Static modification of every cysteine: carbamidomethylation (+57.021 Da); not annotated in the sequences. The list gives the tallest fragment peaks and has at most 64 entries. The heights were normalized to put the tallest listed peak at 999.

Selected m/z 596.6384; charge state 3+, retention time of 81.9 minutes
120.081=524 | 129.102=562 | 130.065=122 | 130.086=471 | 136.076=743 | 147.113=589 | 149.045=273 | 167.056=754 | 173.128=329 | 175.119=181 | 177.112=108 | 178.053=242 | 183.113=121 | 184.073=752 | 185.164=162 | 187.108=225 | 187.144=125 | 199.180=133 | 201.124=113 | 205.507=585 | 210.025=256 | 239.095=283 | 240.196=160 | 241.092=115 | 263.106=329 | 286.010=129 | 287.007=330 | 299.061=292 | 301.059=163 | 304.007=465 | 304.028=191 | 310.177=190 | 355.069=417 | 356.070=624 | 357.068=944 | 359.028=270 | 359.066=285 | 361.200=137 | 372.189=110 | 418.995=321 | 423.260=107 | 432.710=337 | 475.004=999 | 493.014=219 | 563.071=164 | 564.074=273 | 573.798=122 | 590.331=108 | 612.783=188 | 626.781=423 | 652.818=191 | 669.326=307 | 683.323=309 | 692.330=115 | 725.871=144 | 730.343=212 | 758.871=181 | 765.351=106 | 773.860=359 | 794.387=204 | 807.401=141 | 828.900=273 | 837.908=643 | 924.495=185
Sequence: LSANVLLDEGAMLLYK with a calcium ion in place of two protons (+37.947 Da); the site is not settled, probability 0.40
Annotated peaks: 129.102 [y1-H2O], 130.086 [y1-NH3], 136.076 [imm. Y], 147.113 [y1], 173.128 [a2], 183.113 [b2-H2O], 201.124 [b2], 310.177 [y2], 361.200 [y6-NH3++], 372.189 [int. SANV], 423.260 [y3], 758.871 [y13++], 794.387 [y14++], 828.900 [y15-H2O++], 837.908 [y15++], 924.495 [y8]

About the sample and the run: This one is from Homo sapiens. Recorded for this sample: material: oocyte (single cell); time: metaphase II; treatment: in vitro maturation. The protease here was trypsin. Peptides were fragmented with HCD and the spectra were recorded on Q Exactive HF.